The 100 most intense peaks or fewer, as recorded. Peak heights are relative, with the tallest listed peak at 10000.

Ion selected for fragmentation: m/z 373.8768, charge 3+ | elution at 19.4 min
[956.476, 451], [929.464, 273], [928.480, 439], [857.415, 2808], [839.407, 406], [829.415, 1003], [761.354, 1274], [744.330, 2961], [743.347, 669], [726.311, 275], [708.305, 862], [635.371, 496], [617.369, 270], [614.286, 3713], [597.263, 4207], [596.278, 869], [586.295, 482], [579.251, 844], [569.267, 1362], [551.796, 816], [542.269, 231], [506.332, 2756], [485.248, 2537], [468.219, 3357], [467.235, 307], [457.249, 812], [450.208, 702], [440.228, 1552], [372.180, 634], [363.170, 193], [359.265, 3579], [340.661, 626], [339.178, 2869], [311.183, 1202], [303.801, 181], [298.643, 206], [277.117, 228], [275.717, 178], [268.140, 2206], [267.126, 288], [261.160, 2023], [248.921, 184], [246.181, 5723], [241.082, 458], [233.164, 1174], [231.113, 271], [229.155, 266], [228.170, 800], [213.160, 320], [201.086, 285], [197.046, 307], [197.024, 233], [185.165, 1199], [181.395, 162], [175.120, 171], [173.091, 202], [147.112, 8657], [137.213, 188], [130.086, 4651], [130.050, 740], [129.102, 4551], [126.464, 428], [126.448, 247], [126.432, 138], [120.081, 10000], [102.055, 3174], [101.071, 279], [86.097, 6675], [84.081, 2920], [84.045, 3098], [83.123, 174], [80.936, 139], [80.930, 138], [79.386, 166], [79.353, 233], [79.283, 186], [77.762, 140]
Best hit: QRAEEFLVK
Match confidence: secure
Modified residues: none
Theoretical neutral mass: 1118.6084 Da
Precursor mass error: +0.1 ppm
Explained intensity: 85%
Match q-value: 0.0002
From protein: D-xylose 1-dehydrogenase (NADP(+), D-xylono-1,5-lactone-forming) (SMACR_02411, A0A8S8ZI70)
Protein's organism: Sordaria macrospora
Residues the ladder does not order: Q1-E4
Interpreted peaks: 84.045 (Imm-E-H2O) | 84.081 (Imm-K-NH3) | 86.097 (Imm-L/I) | 101.071 (a1) | 102.055 (Imm-E) | 120.081 (Imm-F) | 129.102 (y1-H2O) | 130.086 (y1-NH3) | 147.112 (y1) | 173.091 (int AE-CO) | 185.165 (int LV-CO) | 201.086 (int AE) | 213.160 (int LV) | 228.170 (y2-H2O) | 229.155 (y2-NH3) | 233.164 (int FL-CO) | 246.181 (y2) | 261.160 (int FL) | 268.140 (b2-NH3) | 277.117 (int EF) | 298.643 (b5-H2O++) | 339.178 (b3-NH3) | 359.265 (y3) | 372.180 (b6-H2O++) | 457.249 (a4) | 467.235 (b4-H2O) | 468.219 (b4-NH3) | 485.248 (b4) | 506.332 (y4) | 586.295 (a5) | 596.278 (b5-H2O) | 597.263 (b5-NH3) | 614.286 (b5) | 617.369 (y5-H2O) | 635.371 (y5) | 743.347 (b6-H2O) | 744.330 (b6-NH3) | 761.354 (b6) | 857.415 (b7-NH3) | 956.476 (b8-NH3)

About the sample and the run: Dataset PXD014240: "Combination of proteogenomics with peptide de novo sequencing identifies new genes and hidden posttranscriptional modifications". The sample analysed here came from Sordaria macrospora. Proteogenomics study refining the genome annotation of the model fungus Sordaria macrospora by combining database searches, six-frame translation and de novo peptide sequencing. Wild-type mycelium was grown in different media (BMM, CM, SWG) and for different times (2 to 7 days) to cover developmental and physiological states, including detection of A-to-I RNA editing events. Conditions of this sample: strain: R19027 (wild type); genotype: wild type; genome: PRJNA391581; material: mycelium; time: 7 days; medium: BMM liquid medium; method: trypsin digestion, pH 8. The enzyme used for digestion was trypsin.